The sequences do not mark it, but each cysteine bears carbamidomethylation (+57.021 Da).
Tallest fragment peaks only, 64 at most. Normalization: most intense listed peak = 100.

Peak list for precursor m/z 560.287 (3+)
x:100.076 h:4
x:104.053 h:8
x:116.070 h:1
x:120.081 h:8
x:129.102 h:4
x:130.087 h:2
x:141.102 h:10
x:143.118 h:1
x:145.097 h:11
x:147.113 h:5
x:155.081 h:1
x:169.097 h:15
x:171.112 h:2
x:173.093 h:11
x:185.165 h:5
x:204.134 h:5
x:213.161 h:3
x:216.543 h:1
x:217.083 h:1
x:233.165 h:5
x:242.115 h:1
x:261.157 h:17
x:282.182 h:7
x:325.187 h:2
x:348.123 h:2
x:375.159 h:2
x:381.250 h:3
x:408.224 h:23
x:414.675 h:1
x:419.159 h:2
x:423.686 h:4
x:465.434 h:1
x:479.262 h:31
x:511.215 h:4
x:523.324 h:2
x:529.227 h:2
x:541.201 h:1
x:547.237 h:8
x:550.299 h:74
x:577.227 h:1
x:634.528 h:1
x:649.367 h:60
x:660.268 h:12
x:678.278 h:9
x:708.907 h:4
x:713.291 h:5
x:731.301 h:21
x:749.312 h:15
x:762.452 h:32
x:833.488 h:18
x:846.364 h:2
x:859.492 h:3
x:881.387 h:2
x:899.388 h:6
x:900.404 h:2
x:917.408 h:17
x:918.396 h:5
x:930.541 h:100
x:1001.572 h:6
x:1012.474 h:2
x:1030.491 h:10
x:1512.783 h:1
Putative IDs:
#1 ATGTSEMAPALVAAFGGK 99%
Modified residues: none | Formula: C73H119N19O24S | Calculated mass: 1677.8396 Da | Explained intensity: 92% | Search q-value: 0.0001 | Source protein: PTS system glucose-specific EIICB component (ptsG, P69788) | Location: 395-412 | Protein's organism: Escherichia coli | Precursor neutral mass: 1677.839 Da | Residues the ladder does not order: A1-T2, G3-E6
Peaks accounted for:
mz,ion
104.053,Imm-M
120.081,Imm-F
129.102,y1-H2O
130.087,y1-NH3
141.102,internal AP-CO
143.118,internal VA-CO
145.097,a2
147.113,y1
155.081,b2-H2O
169.097,internal AP
171.112,internal VA
173.093,b2
185.165,internal LV-CO
204.134,y2
213.161,internal LV
217.083,internal SE
261.157,y3
282.182,internal PAL
325.187,y7²⁺
348.123,internal SEM
381.250,internal PALV
408.224,y4
419.159,internal SEMA
479.262,y5
523.324,internal PALVAA
529.227,b6-H2O
547.237,b6
550.299,y6
649.367,y7
660.268,b7-H2O
678.278,b7
731.301,b8-H2O
749.312,b8
762.452,y8
833.488,y9
846.364,b9
899.388,b10-H2O
917.408,b10
930.541,y10
1001.572,y11
1012.474,b11-H2O
1030.491,b11

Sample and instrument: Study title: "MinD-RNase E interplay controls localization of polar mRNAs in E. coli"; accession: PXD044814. The sample analysed here came from Escherichia coli. Experimental condition: strain: chi1488 (minicell-producing); material: minicells (cell poles); extract: anti-GFP pull-down of MS2-GFP-bound RNA, on-bead tryptic digest. The protease here was trypsin. MS used: Q Exactive Plus. Fragment peaks have been charge-reduced to 1+ wherever their charge could be determined.